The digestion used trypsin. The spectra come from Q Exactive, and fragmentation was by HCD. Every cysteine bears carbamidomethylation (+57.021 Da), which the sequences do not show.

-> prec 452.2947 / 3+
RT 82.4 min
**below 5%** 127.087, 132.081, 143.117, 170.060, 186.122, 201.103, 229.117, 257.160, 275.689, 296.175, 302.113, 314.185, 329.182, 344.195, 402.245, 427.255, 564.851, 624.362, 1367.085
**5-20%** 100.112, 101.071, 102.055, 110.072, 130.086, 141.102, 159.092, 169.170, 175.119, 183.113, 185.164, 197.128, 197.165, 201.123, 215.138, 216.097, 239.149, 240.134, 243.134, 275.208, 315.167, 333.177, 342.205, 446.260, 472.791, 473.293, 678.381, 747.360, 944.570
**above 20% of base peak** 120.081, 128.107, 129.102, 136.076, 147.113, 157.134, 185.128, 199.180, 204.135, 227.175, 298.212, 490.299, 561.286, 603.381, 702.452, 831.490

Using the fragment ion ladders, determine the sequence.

The uncharged mass of the precursor at m/z 452.2947 (3+) is 1353.862 Da.

From the C-terminus, the y series, with water plus one proton (19.018) as its origin:
y1 147.113: +128.095 = K
y2 275.208: +128.095 = K
y4 490.299: +215.091 = a gap that fits N + T, or Q + S (order open)
y5 603.381: +113.082 = L/I
y6 702.452: +99.071 = V
y7 831.490: +129.038 = E
y8 944.570: +113.080 = L/I
Subtract the last y ion from the whole peptide (MH+): 410.30 = a gap that this step does not resolve

b series | from N-terminus | start H+ (1.007):
b2 227.175: +226.168 = perhaps L/I + L/I
b3 298.212: +71.037 = A

Between the cleavages of b 298.212 and y 944.570, by the precursor mass: 113.09 = L/I

Sequence with mass gaps: [226.168]ALLEVL[215.091]KK. Mass does not tell L from I, so L stands for either.

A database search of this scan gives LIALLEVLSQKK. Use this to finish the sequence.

- LI: calculated 226.168, observed 226.168
- SQ: calculated 215.091, observed 215.091
Calculated mass 1353.860 Da; observed 1353.862 Da.

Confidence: 99%
Ion assignments: 147.11 (y1), 275.21 (y2), 490.30 (y4), 603.38 (y5), 702.45 (y6), 831.49 (y7), 944.57 (y8), 472.79 (y8^2), 564.85 (y10^2), 227.18 (b2), 298.21 (b3), 129.10 (y1-H2O), 130.09 (y1-NH3), 199.18 (a2), 329.18 (int(LSQ)), 427.26 (int(ALLE)), 101.07 (Imm-Q), 102.06 (Imm-E), 473.29 (y8^2 isotope)